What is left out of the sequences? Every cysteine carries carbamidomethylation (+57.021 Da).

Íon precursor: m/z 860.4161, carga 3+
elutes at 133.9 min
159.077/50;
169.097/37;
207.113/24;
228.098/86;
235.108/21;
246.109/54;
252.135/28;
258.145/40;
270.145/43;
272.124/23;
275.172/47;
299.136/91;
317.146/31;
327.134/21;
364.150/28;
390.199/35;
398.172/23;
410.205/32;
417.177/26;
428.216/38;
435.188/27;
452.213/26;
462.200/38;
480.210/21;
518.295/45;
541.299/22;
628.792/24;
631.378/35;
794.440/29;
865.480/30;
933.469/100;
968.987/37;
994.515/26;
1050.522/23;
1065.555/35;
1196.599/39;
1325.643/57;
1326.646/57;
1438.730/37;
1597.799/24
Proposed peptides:
* TGSAYYAPATSAIEMAEAYLKDQK	0.99
Share of listed intensity explained: 93%; Bonds covered: 17 of 23; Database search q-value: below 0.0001; Protein: Malate dehydrogenase (mdh, Q5LXE1); Location: 228-251; Species: Ruegeria pomeroyi; Precursor neutral mass: 2578.226 Da; Residues whose order the peaks leave open: T1-G2, P8-A12, Q23-K24
Peak assignments:
159.077/50 b2;
169.097/37 internal AP;
207.113/24 internal AY-CO;
228.098/86 b3-H2O;
235.108/21 internal AY;
246.109/54 b3;
252.135/28 internal PAT-H2O;
258.145/40 y2-NH3;
270.145/43 internal PAT;
272.124/23 internal AEA;
275.172/47 y2;
299.136/91 b4-H2O;
317.146/31 b4;
327.134/21 internal YY;
364.150/28 internal EAY;
390.199/35 y3;
398.172/23 internal AYY;
410.205/32 none;
417.177/26 none;
428.216/38 internal PATSA;
435.188/27 internal AEAY;
452.213/26 a5;
462.200/38 b5-H2O;
480.210/21 b5;
518.295/45 y4;
541.299/22 internal PATSAI;
628.792/24 none;
631.378/35 y5;
794.440/29 y6;
865.480/30 y7;
933.469/100 y17++;
968.987/37 y18++;
994.515/26 y8;
1050.522/23 y19++;
1065.555/35 y9;
1196.599/39 y10;
1325.643/57 y11;
1326.646/57 y11 iso1;
1438.730/37 y12;
1597.799/24 none

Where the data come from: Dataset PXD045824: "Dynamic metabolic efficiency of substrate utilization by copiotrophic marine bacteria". The study covers Alteromonas macleodii and Ruegeria pomeroyi DSS-3. Experimental condition: strain: DSS-3; material: cells; medium: acetate. The sample was digested using trypsin. Instrument: Orbitrap Fusion.